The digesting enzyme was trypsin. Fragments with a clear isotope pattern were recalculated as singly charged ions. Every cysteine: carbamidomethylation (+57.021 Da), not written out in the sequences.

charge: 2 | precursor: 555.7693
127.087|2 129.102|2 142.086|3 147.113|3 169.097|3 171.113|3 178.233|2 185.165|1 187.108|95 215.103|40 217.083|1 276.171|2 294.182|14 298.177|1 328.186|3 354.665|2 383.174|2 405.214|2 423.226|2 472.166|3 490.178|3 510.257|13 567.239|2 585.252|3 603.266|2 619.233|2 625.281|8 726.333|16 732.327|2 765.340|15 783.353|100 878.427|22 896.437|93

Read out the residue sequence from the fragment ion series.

Precursor neutral mass is 1109.524 Da (m/z 555.7693, charge state 2+).

The y-ion series, read from the C-terminus, with a start of 19.018 (water plus a proton):
y1 147.113: +128.095 = K
y2 294.182: +147.069 = F
y3 423.226: +129.044 = E
y4 510.257: +87.031 = S
y5 625.281: +115.024 = D
y6 726.333: +101.052 = T
y7 783.353: +57.020 = G
y8 896.437: +113.084 = L/I
Subtracting the last y ion from MH+: 214.09 = possibly D + V

Series: b; read from: N-terminus; start: a proton (1.007):
b2 215.103: +214.096 = possibly D + V
b3 328.186: +113.083 = L/I

Reading, N- to C-terminus: [gap 214.096]LGTDSEFK (unresolved stretches are given as masses). Mass does not tell L from I, so L stands for either.

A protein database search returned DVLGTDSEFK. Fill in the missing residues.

The gap of 214.096 is DV, calculated 214.095.
Calculated mass 1109.524 Da; observed 1109.524 Da.

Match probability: 99%
Peak assignments: 129.102 [y(1)-18], 147.113 [y(1)], 171.113 [LG internal], 187.108 [a(2)], 215.103 [b(2)], 217.083 [TD internal], 276.171 [y(2)-18], 294.182 [y(2)], 328.186 [b(3)], 354.665 [y(6)-18(2+)], 383.174 [y(7)-18(2+)], 405.214 [y(3)-18], 423.226 [y(3)], 510.257 [y(4)], 625.281 [y(5)], 726.333 [y(6)], 765.340 [y(7)-18], 783.353 [y(7)], 878.427 [y(8)-18], 896.437 [y(8)]